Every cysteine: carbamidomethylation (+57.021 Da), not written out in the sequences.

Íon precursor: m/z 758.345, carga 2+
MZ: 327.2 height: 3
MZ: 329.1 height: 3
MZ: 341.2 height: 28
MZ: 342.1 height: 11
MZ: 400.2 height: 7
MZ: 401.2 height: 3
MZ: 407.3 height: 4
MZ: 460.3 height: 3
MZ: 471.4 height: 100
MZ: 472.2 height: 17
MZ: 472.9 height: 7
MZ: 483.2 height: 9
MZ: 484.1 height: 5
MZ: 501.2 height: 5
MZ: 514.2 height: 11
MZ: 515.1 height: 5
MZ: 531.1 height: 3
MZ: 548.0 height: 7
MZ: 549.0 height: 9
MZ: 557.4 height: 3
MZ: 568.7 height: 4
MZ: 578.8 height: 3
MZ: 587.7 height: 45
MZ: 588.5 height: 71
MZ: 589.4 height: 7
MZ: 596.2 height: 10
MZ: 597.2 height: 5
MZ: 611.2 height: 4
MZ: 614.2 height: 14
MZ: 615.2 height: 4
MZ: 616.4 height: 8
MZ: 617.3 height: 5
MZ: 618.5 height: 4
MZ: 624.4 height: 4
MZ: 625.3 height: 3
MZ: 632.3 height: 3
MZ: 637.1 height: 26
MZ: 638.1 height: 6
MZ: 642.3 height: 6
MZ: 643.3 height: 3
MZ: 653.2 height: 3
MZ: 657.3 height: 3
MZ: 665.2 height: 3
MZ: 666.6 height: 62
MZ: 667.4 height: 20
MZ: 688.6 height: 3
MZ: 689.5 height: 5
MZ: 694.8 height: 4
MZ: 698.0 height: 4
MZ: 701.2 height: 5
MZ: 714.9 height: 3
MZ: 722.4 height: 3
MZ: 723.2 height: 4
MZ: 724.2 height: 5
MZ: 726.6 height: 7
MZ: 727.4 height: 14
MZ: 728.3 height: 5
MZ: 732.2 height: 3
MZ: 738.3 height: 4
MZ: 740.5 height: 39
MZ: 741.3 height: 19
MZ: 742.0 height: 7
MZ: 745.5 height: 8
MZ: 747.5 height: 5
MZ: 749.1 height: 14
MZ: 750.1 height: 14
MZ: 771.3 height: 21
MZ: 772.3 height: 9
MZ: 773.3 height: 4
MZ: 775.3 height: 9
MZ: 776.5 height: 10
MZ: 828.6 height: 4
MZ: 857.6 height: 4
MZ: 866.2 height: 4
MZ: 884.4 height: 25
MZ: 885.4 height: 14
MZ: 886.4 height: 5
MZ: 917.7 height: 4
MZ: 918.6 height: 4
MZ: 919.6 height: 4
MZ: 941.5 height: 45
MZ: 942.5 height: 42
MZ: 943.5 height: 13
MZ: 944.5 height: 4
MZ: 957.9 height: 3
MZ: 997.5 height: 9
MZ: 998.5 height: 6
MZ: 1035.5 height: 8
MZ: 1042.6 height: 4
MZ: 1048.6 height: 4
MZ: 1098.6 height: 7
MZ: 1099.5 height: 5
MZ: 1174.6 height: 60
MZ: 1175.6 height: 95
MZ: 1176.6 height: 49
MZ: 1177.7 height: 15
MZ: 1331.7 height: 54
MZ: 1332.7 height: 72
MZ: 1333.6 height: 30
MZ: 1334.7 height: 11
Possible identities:
#1 EGCATIIEQGM[+15.9949]YK (confidence 90%)
Mods: oxidation on M11
Monoisotopic mass: 1514.6745 Da
Protein: Pherophorin domain-containing protein (CHLRE_10g452250v5, A8I011)
Location: 45-57
Organism: Chlamydomonas reinhardtii
Order not shown by the fragments: E1-A4, G10-K13
What each peak is: {"b3-H2O": 329.1, "b4-H2O": 400.2, "b5-H2O": 501.2, "y4": 514.2, "y4+i": 515.1, "b6-H2O": 614.2, "b6-H2O+i": 615.2, "y5-H2O": 624.4, "b6": 632.3, "y5": 642.3, "y5+i": 643.3, "b7-H2O": 727.4, "b7-H2O+i": 728.3, "b7": 745.5, "parent-H2O²⁺": 749.1, "y6": 771.3, "y6+i": 772.3, "y7": 884.4, "y7+i": 885.4, "y8": 997.5, "y8+i": 998.5, "y9": 1098.6, "y9+i": 1099.5}

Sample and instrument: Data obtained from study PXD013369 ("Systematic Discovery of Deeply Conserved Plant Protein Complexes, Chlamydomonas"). This one is from Chlamydomonas reinhardtii. Experimental condition: run type: fraction series; strain: UTEX 2337 (cell wall-less); material: whole cells; extract: nuclear extract (CelLytic PN kit); method: size exclusion fractionation (BioSep-SEC-s4000), Orbitrap Fusion; fraction: 14. The digest was prepared with trypsin. Expect fragment mass errors of up to 0.5 m/z.